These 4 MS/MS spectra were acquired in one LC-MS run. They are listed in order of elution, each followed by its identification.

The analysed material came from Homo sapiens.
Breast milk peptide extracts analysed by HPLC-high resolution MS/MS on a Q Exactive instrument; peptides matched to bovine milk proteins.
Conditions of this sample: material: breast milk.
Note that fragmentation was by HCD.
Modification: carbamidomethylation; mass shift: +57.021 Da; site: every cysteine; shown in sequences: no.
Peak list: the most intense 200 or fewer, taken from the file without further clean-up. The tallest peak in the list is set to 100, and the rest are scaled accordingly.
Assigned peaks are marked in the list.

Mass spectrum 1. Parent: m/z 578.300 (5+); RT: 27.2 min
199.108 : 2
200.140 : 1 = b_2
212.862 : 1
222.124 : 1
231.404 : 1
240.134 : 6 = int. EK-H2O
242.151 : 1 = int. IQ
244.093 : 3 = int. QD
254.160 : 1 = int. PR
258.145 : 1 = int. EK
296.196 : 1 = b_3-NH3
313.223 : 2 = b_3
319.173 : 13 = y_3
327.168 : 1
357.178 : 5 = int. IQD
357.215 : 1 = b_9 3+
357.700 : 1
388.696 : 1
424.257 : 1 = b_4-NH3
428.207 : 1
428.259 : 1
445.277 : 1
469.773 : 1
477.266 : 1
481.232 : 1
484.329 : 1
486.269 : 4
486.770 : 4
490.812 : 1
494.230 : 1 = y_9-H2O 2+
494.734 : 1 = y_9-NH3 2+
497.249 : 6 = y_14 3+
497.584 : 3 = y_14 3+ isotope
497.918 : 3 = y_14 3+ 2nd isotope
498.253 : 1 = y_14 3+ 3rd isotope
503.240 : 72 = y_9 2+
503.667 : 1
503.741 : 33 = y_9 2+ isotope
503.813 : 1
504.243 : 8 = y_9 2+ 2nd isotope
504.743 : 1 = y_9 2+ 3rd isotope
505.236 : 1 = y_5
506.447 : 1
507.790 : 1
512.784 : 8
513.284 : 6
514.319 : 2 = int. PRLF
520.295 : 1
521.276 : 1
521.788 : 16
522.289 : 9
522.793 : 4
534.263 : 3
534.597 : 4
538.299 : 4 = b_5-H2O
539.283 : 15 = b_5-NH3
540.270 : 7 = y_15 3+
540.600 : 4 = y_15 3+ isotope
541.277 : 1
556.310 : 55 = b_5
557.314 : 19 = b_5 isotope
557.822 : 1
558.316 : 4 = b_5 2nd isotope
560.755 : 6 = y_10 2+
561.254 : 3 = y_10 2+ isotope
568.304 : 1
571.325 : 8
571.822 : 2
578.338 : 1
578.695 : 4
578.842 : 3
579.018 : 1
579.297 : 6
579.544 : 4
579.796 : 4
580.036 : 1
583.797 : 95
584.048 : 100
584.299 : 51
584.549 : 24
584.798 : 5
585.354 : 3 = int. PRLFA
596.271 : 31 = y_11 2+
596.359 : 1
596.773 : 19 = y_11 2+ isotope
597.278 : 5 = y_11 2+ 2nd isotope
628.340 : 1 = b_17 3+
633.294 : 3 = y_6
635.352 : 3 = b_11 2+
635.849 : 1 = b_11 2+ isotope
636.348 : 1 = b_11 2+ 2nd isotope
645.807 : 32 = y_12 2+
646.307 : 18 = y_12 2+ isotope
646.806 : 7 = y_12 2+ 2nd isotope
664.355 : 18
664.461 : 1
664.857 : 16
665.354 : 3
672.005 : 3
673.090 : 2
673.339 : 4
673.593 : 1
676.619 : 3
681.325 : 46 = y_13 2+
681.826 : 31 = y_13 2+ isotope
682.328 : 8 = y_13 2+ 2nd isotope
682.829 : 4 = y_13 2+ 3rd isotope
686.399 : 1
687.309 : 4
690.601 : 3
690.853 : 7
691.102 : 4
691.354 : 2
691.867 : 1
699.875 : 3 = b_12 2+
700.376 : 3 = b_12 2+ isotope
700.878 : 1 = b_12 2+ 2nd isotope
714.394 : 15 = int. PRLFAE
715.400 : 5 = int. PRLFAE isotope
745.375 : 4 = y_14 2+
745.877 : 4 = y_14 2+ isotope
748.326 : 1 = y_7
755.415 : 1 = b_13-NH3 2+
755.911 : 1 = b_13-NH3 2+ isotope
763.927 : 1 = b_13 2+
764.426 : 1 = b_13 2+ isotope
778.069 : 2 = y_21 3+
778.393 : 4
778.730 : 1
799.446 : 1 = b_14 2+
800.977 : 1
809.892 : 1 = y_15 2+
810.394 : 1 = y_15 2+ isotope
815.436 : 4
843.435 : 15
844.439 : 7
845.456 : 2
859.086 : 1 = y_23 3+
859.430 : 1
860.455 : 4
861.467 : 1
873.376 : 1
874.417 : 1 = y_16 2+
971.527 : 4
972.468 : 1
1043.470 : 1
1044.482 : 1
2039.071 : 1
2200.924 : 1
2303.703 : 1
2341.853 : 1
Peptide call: KAIQDPRLFAEEKAVADTRDQADGSR
Probability correct: 99%

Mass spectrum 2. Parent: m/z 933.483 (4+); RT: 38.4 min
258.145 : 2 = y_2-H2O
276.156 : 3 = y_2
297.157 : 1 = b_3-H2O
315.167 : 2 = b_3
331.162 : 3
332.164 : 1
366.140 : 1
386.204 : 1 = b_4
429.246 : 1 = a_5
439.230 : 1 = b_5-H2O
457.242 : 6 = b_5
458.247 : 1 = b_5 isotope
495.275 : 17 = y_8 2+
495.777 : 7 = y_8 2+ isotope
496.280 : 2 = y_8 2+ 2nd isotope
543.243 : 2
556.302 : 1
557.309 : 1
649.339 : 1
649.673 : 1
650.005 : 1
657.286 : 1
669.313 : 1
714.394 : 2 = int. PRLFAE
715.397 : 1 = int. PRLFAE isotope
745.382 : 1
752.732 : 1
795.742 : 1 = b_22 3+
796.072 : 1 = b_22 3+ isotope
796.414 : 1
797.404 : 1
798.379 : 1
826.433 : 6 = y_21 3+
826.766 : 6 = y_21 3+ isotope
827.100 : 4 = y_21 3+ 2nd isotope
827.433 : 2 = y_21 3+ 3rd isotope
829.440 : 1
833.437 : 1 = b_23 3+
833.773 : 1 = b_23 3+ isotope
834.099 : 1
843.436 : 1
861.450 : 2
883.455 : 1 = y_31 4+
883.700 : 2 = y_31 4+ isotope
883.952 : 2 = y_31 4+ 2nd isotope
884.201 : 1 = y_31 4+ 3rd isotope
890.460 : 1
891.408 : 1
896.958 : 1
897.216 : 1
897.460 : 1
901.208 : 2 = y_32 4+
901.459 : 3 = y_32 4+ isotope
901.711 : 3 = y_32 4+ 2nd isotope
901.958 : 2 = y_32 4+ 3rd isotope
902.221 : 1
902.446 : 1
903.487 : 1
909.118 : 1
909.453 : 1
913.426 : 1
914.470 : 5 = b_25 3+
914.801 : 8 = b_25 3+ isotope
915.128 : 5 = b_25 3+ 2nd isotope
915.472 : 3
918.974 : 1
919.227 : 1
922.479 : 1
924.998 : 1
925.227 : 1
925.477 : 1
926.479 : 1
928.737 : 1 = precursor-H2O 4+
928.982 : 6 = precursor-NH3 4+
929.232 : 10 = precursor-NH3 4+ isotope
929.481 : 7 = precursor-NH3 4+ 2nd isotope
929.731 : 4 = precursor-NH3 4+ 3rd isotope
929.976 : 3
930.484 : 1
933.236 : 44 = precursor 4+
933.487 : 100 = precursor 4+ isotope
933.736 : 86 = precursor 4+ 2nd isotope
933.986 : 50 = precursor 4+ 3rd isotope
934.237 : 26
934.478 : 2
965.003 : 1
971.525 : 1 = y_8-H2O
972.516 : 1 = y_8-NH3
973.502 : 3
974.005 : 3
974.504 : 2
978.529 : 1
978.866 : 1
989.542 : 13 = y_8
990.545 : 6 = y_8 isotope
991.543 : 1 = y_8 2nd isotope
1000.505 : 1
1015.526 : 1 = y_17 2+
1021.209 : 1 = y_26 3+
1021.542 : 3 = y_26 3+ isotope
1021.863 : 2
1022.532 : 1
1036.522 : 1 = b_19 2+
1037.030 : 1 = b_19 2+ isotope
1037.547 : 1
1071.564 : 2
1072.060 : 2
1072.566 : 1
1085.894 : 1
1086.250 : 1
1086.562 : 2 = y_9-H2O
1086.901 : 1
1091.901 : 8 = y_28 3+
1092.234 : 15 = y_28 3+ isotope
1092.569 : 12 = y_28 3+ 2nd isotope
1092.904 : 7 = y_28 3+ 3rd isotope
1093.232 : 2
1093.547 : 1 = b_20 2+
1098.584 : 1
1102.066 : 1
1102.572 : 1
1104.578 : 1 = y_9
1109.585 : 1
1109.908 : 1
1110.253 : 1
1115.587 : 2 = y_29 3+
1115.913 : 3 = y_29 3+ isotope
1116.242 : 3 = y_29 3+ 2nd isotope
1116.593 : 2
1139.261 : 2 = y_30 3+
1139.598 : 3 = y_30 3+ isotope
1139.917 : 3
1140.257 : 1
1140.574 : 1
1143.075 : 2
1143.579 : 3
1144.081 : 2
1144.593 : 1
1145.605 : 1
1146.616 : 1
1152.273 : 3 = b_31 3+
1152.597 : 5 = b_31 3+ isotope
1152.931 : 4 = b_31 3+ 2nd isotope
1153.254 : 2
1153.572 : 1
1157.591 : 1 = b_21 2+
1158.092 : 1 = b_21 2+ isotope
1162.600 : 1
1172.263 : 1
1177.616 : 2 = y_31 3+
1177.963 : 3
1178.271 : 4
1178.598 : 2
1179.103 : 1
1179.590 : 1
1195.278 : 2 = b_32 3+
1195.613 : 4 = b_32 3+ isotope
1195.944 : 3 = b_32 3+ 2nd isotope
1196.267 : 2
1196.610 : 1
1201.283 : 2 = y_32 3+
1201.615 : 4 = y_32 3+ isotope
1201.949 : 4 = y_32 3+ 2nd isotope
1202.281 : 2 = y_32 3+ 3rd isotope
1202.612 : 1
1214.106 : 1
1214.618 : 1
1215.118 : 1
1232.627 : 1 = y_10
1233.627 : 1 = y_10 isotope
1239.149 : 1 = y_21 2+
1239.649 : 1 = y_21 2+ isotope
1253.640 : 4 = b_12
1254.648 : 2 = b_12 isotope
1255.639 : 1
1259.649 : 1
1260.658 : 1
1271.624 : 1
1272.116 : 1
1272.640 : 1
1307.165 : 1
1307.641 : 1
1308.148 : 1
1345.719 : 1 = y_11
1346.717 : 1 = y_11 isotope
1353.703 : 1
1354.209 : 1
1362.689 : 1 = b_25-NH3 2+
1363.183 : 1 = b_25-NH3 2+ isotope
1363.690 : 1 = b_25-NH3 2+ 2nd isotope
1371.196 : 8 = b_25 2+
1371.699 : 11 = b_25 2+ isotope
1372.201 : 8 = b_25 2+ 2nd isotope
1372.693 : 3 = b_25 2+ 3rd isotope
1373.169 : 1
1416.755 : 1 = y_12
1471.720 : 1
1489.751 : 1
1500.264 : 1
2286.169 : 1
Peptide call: KADAAPDEKVLDSGFREIENKAIQDPRLFAEEK picked at isotope +1
Probability correct: 90%

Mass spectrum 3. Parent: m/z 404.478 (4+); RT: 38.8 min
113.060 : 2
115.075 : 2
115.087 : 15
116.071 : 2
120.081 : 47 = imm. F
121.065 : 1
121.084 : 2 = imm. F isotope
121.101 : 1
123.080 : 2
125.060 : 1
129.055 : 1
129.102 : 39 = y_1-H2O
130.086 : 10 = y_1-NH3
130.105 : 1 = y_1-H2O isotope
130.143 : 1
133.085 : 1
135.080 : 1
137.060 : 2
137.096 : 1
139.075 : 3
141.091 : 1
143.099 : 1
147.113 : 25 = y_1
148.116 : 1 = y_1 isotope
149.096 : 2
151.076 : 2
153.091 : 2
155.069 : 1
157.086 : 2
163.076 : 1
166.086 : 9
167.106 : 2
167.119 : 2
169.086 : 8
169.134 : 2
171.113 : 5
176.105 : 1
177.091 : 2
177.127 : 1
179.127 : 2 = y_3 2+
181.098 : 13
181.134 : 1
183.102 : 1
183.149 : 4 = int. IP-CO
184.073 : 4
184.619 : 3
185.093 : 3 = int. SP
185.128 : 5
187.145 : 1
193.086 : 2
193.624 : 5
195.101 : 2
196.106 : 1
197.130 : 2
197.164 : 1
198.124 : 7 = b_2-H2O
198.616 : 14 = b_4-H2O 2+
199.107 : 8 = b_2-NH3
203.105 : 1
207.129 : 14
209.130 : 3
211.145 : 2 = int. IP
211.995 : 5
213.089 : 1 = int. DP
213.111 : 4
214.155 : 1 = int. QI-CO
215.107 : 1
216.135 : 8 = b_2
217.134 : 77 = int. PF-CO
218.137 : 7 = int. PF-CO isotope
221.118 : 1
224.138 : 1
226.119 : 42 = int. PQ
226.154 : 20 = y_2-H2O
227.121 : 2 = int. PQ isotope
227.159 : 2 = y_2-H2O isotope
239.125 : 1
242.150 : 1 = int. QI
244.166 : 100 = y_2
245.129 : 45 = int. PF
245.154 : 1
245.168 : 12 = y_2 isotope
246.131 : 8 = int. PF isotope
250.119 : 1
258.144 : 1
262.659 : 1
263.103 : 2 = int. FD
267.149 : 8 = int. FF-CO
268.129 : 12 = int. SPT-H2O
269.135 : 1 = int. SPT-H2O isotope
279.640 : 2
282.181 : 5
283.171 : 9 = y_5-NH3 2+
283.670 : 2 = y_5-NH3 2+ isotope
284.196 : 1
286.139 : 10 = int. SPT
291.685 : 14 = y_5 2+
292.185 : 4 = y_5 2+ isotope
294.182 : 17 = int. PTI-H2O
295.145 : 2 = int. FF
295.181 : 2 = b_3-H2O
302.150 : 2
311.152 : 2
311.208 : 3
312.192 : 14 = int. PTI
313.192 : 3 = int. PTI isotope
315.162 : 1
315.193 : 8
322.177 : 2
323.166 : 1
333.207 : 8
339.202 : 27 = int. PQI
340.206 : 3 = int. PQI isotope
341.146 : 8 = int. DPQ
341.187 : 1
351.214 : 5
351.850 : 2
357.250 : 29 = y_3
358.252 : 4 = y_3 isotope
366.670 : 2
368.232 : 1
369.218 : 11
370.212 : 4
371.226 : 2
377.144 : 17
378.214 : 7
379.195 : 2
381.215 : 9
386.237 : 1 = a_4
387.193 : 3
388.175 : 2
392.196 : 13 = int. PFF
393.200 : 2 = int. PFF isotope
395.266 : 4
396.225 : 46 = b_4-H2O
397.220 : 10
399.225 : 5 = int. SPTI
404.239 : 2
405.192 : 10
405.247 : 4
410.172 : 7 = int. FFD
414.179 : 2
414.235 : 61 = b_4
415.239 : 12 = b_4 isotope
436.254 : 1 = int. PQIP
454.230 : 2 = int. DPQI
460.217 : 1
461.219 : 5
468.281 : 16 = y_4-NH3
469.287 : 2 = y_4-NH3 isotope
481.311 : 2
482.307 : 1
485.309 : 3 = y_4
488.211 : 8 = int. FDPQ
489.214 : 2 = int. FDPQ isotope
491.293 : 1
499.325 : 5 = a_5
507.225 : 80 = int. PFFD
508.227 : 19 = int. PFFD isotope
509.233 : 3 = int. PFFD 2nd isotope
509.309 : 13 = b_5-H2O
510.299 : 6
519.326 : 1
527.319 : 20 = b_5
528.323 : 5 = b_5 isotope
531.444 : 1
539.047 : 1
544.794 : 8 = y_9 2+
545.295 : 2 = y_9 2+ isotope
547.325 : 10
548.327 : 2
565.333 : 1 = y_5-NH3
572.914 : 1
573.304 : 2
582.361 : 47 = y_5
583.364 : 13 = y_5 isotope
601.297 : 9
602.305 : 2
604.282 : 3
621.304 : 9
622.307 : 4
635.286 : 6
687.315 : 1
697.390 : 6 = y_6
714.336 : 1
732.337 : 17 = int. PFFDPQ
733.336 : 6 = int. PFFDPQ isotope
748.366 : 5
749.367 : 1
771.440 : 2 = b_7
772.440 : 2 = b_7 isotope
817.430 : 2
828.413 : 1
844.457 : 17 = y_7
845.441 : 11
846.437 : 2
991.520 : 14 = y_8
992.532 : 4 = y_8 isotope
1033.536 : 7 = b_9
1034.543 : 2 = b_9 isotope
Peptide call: KSPTIPFFDPQIPK
Probability correct: 99%

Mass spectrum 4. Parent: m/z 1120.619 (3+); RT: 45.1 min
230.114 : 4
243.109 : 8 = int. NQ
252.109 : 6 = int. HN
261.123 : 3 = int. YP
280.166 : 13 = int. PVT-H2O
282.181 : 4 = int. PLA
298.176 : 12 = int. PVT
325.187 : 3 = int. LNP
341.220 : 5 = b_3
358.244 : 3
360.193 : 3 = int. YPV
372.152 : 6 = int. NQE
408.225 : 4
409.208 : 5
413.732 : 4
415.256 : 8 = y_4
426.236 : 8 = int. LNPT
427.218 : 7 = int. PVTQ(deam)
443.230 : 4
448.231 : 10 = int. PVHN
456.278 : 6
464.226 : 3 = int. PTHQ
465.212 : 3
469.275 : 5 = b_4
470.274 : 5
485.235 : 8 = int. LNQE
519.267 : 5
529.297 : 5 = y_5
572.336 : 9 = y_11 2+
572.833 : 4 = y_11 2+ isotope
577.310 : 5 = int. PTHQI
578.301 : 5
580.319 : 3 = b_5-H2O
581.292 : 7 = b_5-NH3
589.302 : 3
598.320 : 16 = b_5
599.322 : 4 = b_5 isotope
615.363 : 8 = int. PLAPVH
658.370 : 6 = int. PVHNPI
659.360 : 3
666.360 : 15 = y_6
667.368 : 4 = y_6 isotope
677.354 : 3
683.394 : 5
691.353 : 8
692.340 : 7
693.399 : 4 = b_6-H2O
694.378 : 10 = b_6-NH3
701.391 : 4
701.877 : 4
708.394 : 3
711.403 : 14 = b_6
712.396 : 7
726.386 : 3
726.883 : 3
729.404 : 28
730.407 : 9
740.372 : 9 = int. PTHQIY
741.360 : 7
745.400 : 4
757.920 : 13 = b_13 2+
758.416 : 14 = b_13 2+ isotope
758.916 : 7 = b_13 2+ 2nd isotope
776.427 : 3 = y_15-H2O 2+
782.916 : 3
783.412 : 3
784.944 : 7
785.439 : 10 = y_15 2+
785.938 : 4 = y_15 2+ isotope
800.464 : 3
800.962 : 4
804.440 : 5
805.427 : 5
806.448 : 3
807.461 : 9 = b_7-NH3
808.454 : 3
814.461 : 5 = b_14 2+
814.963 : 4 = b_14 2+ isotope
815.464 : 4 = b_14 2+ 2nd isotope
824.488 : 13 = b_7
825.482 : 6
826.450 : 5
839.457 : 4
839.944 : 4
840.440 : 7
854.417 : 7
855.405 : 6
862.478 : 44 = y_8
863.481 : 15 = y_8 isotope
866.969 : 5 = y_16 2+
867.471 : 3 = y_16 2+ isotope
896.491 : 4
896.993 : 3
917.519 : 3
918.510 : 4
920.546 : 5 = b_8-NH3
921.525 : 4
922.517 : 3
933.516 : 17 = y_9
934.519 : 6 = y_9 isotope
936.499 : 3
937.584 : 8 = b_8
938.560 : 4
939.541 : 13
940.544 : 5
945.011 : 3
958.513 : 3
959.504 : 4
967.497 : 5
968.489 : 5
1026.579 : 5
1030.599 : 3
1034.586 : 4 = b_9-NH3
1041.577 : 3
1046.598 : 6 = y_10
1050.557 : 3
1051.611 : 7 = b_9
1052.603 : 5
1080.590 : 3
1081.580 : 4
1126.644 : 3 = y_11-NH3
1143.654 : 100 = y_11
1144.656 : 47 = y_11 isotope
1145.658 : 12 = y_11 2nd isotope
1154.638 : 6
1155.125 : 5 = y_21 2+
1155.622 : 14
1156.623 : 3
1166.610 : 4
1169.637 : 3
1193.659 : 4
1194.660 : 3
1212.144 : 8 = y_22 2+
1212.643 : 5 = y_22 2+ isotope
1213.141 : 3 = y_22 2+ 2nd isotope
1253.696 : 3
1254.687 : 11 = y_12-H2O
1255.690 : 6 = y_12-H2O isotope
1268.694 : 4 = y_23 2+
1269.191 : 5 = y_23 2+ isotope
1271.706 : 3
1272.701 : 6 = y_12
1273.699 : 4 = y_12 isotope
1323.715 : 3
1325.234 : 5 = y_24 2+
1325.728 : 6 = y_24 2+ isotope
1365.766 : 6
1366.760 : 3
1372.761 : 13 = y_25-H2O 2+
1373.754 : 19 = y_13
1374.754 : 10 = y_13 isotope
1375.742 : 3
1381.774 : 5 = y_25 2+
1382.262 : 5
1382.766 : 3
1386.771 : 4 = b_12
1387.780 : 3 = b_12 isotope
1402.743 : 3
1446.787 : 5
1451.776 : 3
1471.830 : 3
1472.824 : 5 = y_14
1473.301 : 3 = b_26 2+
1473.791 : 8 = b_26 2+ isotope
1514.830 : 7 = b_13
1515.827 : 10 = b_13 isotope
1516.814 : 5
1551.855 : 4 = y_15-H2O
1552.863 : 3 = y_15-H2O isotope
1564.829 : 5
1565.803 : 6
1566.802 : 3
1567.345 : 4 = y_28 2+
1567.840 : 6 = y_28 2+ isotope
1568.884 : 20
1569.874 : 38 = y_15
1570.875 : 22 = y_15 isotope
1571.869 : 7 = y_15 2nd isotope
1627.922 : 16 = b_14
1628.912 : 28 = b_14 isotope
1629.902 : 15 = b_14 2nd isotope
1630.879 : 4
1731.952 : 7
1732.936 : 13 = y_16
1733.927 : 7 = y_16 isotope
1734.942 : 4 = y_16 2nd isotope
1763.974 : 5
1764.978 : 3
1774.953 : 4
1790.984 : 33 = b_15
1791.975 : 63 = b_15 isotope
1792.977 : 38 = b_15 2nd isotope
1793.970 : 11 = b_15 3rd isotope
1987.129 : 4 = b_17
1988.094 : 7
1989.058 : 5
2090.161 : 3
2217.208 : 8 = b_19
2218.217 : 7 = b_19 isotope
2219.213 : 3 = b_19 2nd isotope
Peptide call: LLNQELLLNPTHQIYPVTQ(deam)PLAPVHNPISV
Probability correct: 99%